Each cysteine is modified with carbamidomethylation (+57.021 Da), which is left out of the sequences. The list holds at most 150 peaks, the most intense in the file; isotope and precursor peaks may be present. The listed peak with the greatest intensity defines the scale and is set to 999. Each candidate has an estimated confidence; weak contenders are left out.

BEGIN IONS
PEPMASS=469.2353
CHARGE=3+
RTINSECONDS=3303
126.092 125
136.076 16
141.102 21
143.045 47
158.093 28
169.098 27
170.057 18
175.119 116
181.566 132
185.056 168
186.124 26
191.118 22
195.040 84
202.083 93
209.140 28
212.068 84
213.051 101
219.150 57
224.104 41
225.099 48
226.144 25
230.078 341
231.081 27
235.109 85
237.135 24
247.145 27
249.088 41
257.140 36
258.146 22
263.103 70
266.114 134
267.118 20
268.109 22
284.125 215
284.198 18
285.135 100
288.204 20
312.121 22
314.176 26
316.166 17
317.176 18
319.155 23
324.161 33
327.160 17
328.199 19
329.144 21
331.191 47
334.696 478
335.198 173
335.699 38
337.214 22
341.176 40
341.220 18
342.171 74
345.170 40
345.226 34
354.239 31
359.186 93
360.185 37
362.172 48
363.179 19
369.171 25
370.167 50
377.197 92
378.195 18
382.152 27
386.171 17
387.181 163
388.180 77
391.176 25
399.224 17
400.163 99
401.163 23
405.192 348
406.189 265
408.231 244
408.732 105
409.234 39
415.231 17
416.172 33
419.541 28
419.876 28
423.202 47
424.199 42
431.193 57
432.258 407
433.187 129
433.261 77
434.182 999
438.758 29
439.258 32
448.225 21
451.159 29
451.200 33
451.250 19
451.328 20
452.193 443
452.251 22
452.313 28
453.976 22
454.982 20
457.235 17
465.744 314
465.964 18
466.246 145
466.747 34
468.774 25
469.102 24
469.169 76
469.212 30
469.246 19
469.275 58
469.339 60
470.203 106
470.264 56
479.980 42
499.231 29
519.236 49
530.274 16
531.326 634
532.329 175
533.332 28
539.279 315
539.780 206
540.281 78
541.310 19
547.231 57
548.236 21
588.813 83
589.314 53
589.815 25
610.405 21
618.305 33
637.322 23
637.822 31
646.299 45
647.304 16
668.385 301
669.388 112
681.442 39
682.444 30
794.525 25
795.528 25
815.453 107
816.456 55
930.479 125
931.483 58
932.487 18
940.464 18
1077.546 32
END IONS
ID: DNVFDFHVSK[+42.0106]R
P(correct): 0.99
Formula: C63H92N18O19 | Bonds covered: 9 of 10 | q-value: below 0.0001 | Protein: Retrograde regulation protein 2 (RTG2, P32608) | Residues: 499-509 | Taxon: Saccharomyces cerevisiae | Precursor neutral mass: 1404.684 Da
Assigned peaks: y4 (531.33); y5^2 (334.70); y3 (432.26); b2 (230.08); y8^2 (539.28); y7^2 (465.74); y5 (668.39); y6^2 (408.23); y8^2 13C (539.78); y4 13C (532.33); y5^2 13C (335.20); y7^2 13C (466.25); imm. K(ac)-17 (126.09); y7 (930.48); y1 (175.12); y5 13C (669.39); y6 (815.45); y6^2 13C (408.73); b2-17 (213.05); int. FH (285.14); int. DFH (400.16); a2 (202.08); int. FD-28 (235.11); b2-18 (212.07); y9^2 (588.81); y8^2 13C2 (540.28); y3 13C (433.26); int. FD (263.10); y7 13C (931.48); int. VF-28 (219.15); int. FDFH (547.23); y6 13C (816.46); y9^2 13C (589.31); int. VFD (362.17); y6^2 13C2 (409.23); y5^2 13C2 (335.70); int. FH-28 (257.14); y7^2 13C2 (466.75); y2 (345.23); y8 (1077.55); y10-17^2 13C (637.82); int. DFHV (499.23); y4 13C2 (533.33); y1-17 (158.09); int. HV-28 (209.14); b2 13C (231.08); int. VF (247.15); y9^2 13C2 (589.82); int. HV (237.14); y10-17^2 (637.32); int. DFH 13C (401.16); int. SK[+42.0106] (258.15); b3-17 (312.12); b3 (329.14); int. FDFH 13C (548.24); y2-17 (328.20); y7 13C2 (932.49); y6-18^2 (399.22); y7-17^2 (457.24); y3-17 (415.23); y8-18^2 (530.27)

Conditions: The sample analysed here came from Saccharomyces cerevisiae. Sample conditions: material: cells; medium: medium lacking leucine and uracil. Digestion of the proteins employed trypsin. The instrument in this experiment was Orbitrap Eclipse; ions were fragmented by HCD.